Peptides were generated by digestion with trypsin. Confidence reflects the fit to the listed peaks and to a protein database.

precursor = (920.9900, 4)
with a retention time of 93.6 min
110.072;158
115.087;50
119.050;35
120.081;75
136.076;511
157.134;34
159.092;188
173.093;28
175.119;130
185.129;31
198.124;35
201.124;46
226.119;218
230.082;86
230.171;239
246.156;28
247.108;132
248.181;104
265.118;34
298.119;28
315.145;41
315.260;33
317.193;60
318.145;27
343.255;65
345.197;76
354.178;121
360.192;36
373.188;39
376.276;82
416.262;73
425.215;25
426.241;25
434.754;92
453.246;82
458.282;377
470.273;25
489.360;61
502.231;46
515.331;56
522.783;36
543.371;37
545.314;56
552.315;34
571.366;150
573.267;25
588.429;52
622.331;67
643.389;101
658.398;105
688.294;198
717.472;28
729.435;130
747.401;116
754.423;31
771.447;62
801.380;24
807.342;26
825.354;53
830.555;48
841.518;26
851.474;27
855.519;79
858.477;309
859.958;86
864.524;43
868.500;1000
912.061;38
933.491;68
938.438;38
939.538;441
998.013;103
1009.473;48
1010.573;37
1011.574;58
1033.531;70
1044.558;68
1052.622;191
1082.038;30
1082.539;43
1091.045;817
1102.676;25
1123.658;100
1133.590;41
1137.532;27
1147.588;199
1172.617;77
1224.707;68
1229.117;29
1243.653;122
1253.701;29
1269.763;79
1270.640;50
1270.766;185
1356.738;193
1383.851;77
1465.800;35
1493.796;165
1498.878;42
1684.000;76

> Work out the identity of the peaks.
868.500 [y8+], 1091.045 [b17++], 136.076 [imm Y], 939.538 [y9+], 458.282 [b2+], 858.477 [b6+], 230.171 [intact tag], 226.119 [int PQ], 1147.588 [b18++], 688.294 [int PQFEAD], 1356.738 [b10+], 1052.622 [y10+], 159.092 [imm W], 1493.796 [b11+], 110.072 [imm H], 247.108 [int YT-H2O], 729.435 [b5+], 175.119 [y1+], 1243.653 [b9+], 354.178 [int PQQ], 747.401 [b11++], 658.398 [b4+], 998.013 [b15++], 643.389 [y6+], 1123.658 [y11+], 434.754 [y8++], 859.958 [b13++], 453.246 [int PQQV], 1172.617 [b8+], 345.197 [b1+], 120.081 [imm F], 416.262 [y4+], 1033.531 [b16++], 933.491 [b14++], 1044.558 [b7+], 1224.707 [y12+], 771.447 [y7+], 317.193 [y3+], 515.331 [y5+], 545.314 [b3+], 1270.640 [b20-H2O++], 201.124 [int LS], 502.231 [int PQFE], 1082.539 [b17-NH3++], 315.145 [int WQ], 373.188 [int PQF], 1465.800 [a11+], 198.124 [int PQ-CO], 265.118 [int YT], 552.315 [int PQQVV], 157.134 [int LA-CO], 185.129 [int LA], 754.423 [y7-NH3+], 1082.038 [b17-H2O++], 1229.117 [b19++], 246.156 [y2+], 173.093 [int TA], 851.474 [y8-NH3+], 573.267 [int PQFEA], 470.273 [y9++], 426.241 [y8-NH3++], 425.215 [int APQQ]

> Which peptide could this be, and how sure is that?
(tmt)-DLSLAEWQALHPQFEADIYTAIAPQQVVAAR
Probability: 0.99
Another precursor seems to contribute: (tmt)-LDLPAGVDIEVK(tmt)L (2+), giving 489.360 [y2+], 571.366 [b3+], 588.429 [y3+], 717.472 [y4+], 830.555 [y5+], 1010.573 [b8+], 1269.763 [y10+]